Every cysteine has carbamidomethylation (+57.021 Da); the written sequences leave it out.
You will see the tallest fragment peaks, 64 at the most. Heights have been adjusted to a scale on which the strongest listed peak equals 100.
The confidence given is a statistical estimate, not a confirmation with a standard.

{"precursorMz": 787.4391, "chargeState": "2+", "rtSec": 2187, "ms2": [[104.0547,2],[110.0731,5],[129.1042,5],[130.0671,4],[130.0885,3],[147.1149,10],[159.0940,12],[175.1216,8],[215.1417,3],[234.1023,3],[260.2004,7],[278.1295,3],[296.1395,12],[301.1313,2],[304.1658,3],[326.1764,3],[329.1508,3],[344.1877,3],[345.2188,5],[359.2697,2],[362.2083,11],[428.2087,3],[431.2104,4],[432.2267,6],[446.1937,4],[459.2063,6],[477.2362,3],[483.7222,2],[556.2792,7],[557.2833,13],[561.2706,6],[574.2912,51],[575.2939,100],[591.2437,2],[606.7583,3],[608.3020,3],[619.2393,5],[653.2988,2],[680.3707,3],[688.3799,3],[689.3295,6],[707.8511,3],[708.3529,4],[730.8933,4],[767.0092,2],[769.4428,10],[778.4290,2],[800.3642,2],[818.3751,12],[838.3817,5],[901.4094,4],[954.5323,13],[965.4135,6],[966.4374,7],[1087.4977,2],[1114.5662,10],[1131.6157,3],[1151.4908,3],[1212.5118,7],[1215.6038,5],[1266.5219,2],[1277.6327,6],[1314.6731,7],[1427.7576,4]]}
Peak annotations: y1 +K at 147.1149, y2 +L at 260.2004, y3 +V at 359.2697, y10 at 1131.6157, y12++ +EV at 680.3707, y13++ +T at 730.8933, b2 +IT at 215.1417, b3 +E at 344.1877, b11 at 1215.6038, b11++ at 608.3020, b12 +V at 1314.6731, b13 +L at 1427.7576, y1-H2O at 129.1042, y1-NH3 at 130.0885, b3-H2O at 326.1764, p-H2O++ at 778.4290
Likeliest peptide: ITEVTAERGEEVLK (99%)
Molecular formula: C67H116N18O25
Monoisotopic mass: 1572.8359 Da
Error: +17.6 ppm
Backbone bonds with an ion: 7 of 13
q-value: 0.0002
Measured neutral mass: 1572.864 Da
Residues the ladder does not order: T5-E11

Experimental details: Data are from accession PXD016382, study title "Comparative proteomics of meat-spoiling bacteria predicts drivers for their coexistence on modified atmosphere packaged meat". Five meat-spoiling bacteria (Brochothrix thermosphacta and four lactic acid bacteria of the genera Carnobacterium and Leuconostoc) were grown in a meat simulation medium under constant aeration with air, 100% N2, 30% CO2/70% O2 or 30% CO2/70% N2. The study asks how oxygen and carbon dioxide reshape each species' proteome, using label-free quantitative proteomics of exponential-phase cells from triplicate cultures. Experimental condition: material: bacterial cells; medium: meat simulation medium; time: exponential growth phase. Protease for the digest: trypsin. Precursors were fragmented using HCD; instrument: Q Exactive HF-X.